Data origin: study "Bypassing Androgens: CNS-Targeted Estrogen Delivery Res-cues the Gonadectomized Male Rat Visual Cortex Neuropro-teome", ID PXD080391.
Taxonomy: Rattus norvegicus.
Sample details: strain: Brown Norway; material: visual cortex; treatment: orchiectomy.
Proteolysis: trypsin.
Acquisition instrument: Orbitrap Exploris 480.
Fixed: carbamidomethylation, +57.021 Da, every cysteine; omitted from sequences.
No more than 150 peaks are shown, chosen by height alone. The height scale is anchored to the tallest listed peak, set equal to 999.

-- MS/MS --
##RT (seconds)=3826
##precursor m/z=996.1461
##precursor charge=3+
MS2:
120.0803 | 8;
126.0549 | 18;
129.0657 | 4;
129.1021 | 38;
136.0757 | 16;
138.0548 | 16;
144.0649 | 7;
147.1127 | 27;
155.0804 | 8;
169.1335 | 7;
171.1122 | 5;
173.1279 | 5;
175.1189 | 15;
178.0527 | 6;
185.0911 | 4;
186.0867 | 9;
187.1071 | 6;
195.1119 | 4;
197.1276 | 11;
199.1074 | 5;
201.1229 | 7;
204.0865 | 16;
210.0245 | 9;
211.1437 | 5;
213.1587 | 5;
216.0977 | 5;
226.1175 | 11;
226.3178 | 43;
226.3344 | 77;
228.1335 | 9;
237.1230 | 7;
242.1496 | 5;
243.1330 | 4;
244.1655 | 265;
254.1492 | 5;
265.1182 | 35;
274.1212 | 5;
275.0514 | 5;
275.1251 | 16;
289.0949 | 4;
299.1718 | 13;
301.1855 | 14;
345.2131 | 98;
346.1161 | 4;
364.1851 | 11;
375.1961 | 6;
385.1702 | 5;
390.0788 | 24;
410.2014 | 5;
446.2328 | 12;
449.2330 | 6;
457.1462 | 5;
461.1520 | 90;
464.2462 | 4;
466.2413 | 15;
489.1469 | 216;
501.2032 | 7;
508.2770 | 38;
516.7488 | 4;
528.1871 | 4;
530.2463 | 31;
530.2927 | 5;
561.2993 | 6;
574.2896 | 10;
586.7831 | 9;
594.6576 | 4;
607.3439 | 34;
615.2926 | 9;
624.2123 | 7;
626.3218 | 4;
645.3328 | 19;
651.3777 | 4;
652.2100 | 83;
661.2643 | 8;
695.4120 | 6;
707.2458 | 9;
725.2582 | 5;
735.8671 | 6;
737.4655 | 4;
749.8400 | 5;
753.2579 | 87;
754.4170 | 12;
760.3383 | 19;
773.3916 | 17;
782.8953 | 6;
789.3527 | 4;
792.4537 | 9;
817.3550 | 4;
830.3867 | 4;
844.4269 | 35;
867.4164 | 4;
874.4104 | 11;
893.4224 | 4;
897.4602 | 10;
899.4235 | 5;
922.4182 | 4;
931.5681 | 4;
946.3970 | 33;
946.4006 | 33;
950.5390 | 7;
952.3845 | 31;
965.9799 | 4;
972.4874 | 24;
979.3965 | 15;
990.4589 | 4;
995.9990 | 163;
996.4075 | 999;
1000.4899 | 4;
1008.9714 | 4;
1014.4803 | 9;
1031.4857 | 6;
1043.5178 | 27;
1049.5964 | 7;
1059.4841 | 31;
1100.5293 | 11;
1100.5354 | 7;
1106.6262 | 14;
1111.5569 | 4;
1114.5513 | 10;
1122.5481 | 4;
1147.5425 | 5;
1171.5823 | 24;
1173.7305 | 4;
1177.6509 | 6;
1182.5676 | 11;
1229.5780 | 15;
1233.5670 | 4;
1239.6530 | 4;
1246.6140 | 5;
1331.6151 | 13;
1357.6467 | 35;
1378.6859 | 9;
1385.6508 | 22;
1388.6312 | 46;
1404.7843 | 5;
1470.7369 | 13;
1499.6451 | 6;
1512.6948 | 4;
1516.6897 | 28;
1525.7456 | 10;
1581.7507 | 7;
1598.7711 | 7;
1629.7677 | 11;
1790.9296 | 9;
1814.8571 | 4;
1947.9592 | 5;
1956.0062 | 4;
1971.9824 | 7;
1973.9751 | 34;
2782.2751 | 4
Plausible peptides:
- HHQEEVGELLGQIQGCGAAQAQAQAEAR 99%
PTMs: only the fixed ones | Chemical formula: C122H196N42O44S | Backbone bonds with an ion: 23 of 27 | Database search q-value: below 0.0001 | Taxon: Rattus norvegicus | Observed mass: 2985.416 Da | Stretches of unproven order: Q3-E5, E26-A27
Peak labels: y1 175.1189, y3 375.1961, y4 446.2328, y5 574.2896, y6 645.3328, y7 773.3916, y8 844.4269, y9 972.4874, y10 1043.5178, y11 1114.5513, y12 1171.5823, y13 1331.6151, y14 1388.6312, y15 1516.6897, y16 1629.7677, y18 1814.8571, b2 275.1251, b5 661.2643, b6 760.3383, b7 817.3550, b8 946.4006, b9 1059.4841, b9^2 530.2463, b10^2 586.7831, b11 1229.5780, b11^2 615.2926, b12 1357.6467, b13 1470.7369, b13^2 735.8671, b14 1598.7711, y15-17 1499.6451, y15-18^2 749.8400, b3-18 385.1702, b14-17 1581.7507, b16-18^2 899.4235, a9 1031.4857, parent-17^3 990.4589, int CGA 289.0949, int LGQ 299.1718, int QGC 346.1161